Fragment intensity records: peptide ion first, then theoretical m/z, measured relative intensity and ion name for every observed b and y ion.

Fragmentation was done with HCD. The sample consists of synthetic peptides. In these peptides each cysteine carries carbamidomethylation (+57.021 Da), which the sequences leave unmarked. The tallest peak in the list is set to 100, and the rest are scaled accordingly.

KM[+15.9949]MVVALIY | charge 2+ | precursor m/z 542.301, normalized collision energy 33
182.081 46 y(1)
276.138 2 b(2)
295.165 18 y(2)
303.161 2 b(5)++
338.680 5 b(6)++
395.222 1 b(7)++
407.178 2 b(3)
506.247 8 b(4)
605.315 19 b(5)
676.352 69 b(6)
789.436 100 b(7)
902.520 10 b(8)

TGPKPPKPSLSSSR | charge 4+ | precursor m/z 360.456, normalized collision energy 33
159.076 29 b(2)
175.119 68 y(1)
218.611 5 y(4)++
256.129 4 b(3)
262.151 50 y(2)
289.668 3 b(6)++
349.183 100 y(3)
367.196 9 y(7)++
384.224 10 b(4)
436.215 97 y(4)
445.758 4 b(9)++
528.296 14 y(10)++
549.299 5 y(5)
578.330 4 b(6)
636.331 10 y(6)
706.425 4 b(7)
733.384 28 y(7)
958.532 4 y(9)

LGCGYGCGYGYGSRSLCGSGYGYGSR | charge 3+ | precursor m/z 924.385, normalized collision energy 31
171.113 7 b(2)
175.119 6 y(1)
262.151 1 y(2)
319.172 3 y(3)
331.143 11 b(3)
388.165 4 b(4)
482.236 2 y(4)
539.257 5 y(5)
551.228 4 b(5)
608.250 2 b(6)
702.321 2 y(6)
710.325 4 y(13)++
753.841 5 y(14)++
759.342 5 y(7)
782.352 24 y(15)++
846.374 4 y(8)
863.884 10 y(16)++
892.394 47 y(17)++
903.396 11 y(9)
973.926 14 y(18)++
1002.437 48 y(19)++
1063.426 12 y(10)
1082.452 28 y(20)++
1110.963 100 y(21)++
1176.510 5 y(11)
1192.495 22 y(22)++
1221.005 54 y(23)++
1263.542 5 y(12)
1301.021 5 y(24)++
1329.531 15 y(25)++

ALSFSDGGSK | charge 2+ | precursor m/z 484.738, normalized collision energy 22
147.113 1 y(1)
185.128 41 b(2)
234.145 1 y(2)
272.160 8 b(3)
291.166 1 y(3)
348.188 2 y(4)
349.161 1 y(7)++
392.677 8 y(8)++
419.229 1 b(4)
449.219 6 y(9)++
463.215 2 y(5)
550.247 15 y(6)
697.315 16 y(7)
784.347 100 y(8)
822.363 1 b(9)
897.431 1 y(9)

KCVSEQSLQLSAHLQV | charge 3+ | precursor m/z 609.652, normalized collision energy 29
118.086 46 y(1)
238.120 2 b(4)++
246.145 9 y(2)
289.133 5 b(2)
359.229 5 y(3)
366.671 10 b(6)++
384.224 9 y(7)++
388.201 21 b(3)
410.187 29 b(7)++
448.253 4 y(8)++
466.729 7 b(8)++
475.233 15 b(4)
496.288 21 y(4)
530.758 7 b(9)++
567.325 22 y(5)
587.300 10 b(10)++
604.276 32 b(5)
654.357 79 y(6)
732.334 33 b(6)
734.864 16 b(13)++
767.441 90 y(7)
791.406 12 b(14)++
819.367 100 b(7)
849.928 5 y(15)++
855.436 23 b(15)++
895.500 56 y(8)
932.451 33 b(8)
1008.584 6 y(9)
1060.509 22 b(9)
1095.616 6 y(10)

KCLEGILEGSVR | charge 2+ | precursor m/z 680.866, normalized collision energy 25
175.119 16 y(1)
289.133 28 b(2)
402.217 15 b(3)
418.241 37 y(4)
531.260 23 b(4)
547.283 23 y(5)
588.281 11 b(5)
616.819 35 y(11)++
660.367 55 y(6)
701.365 23 b(6)
773.452 10 y(7)
814.449 7 b(7)
830.473 81 y(8)
943.492 18 b(8)
959.516 62 y(9)
1072.600 91 y(10)
1087.545 4 b(10)
1186.614 4 b(11)
1232.630 100 y(11)

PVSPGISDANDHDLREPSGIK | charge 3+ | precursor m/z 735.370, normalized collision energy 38
147.113 38 y(1)
197.128 100 b(2)
260.197 6 y(2)
284.160 52 b(3)
317.218 14 y(3)
404.250 7 y(4)
450.269 10 y(8)++
501.303 28 y(5)
576.312 17 y(10)++
630.346 9 y(6)
726.365 19 y(13)++
783.879 8 y(14)++
786.447 15 y(7)
827.395 28 y(15)++
883.937 8 y(16)++
899.531 58 y(8)
912.448 14 y(17)++
960.974 20 y(18)++
1004.490 6 y(19)++
1014.558 18 y(9)
1151.617 35 y(10)
1266.644 7 y(11)
1380.687 11 y(12)
1451.724 9 y(13)
1566.751 5 y(14)
1653.783 13 y(15)

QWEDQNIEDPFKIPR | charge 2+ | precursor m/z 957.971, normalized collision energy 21
272.172 48 y(2)
315.145 7 b(2)
385.256 17 y(3)
444.188 8 b(3)
559.215 18 b(4)
678.867 16 y(11)++
687.273 5 b(5)
757.472 100 y(6)
800.902 6 y(13)++
872.499 15 y(7)
893.942 7 y(14)++
914.400 6 b(7)
1001.541 19 y(8)
1043.443 8 b(8)
1114.625 7 y(9)
1158.470 37 b(9)
1228.668 11 y(10)
1356.727 11 y(11)
1471.754 9 y(12)
1530.686 6 b(12)
1600.797 8 y(13)
1643.770 10 b(13)